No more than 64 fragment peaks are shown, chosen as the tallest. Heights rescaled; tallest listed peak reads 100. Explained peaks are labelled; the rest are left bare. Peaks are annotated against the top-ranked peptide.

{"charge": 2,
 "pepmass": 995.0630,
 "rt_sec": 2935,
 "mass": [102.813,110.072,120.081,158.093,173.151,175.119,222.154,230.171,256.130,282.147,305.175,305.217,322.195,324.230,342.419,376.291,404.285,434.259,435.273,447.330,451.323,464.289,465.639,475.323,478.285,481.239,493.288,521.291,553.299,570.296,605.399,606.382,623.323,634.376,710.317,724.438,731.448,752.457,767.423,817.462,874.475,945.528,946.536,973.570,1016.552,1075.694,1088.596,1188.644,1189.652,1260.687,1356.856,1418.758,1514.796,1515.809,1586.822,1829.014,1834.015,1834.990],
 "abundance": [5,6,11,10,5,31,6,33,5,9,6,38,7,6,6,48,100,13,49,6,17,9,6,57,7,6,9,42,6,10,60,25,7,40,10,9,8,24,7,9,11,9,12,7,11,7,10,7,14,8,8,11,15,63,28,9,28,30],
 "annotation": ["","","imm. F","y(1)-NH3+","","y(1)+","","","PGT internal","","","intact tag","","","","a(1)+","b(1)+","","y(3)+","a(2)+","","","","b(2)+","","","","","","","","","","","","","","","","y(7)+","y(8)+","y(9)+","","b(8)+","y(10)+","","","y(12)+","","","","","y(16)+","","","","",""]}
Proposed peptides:
* (+304.21)-VAPGTATAAAGPVADLFR (confidence 0.99)
Mods: a TMTpro tag on the N-terminus
Elemental formula: C83[13C]7H146N22[15N]2O26
Explained intensity: 40%
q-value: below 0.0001
From protein: RalBP1-associated Eps domain-containing protein 2 (Reps2, Q80XA6)
Position in protein: 50-67
Residues whose order the peaks leave open: P3-A6, T7-A8, P12-D15, L16-F17

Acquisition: The sample is from Mus musculus. The sample: material: medial prefrontal cortex. Digestion of the proteins employed trypsin. Spectra from Orbitrap Fusion Lumos.